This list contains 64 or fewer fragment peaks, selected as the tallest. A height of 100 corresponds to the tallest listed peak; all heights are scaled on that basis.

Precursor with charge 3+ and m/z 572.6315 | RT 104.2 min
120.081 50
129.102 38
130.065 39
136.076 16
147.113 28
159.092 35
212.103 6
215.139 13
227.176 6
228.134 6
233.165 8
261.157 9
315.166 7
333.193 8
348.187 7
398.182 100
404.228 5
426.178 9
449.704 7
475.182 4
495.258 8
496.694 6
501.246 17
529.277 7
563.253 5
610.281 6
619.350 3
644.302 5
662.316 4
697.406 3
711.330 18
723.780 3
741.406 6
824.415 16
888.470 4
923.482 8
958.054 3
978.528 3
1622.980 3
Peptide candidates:
1. TAFGTTTLVLTDFSNK | firm
Modifications: none | Chemical formula: C77H122N18O26 | Monoisotopic mass: 1714.8778 Da | Precursor mass error: -3.0 ppm | Matched intensity: 36% | Organism: Homo sapiens | Order taken from the database: T1-L8
Ions assigned: Imm-F 120.08 | y1-H2O 129.10 | y1 147.11 | y2 261.16 | y3 348.19 | y4 495.26 | y5 610.28 | b7-H2O 662.32 | y6 711.33 | y7 824.42 | y8 923.48

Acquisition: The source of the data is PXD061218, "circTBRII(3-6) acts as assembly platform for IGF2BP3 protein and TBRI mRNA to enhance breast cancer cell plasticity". Origin (species): Homo sapiens. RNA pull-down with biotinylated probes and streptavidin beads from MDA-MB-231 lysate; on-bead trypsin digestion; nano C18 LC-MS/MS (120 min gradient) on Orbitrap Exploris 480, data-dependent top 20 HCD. Conditions of this sample: strain: MDA-MB-231; material: cell lysate; extract: RNA pull-down with biotinylated antisense probe, on-bead tryptic digest. Digested with trypsin. Peptides were fragmented with HCD and the spectra were recorded on Orbitrap Exploris 480.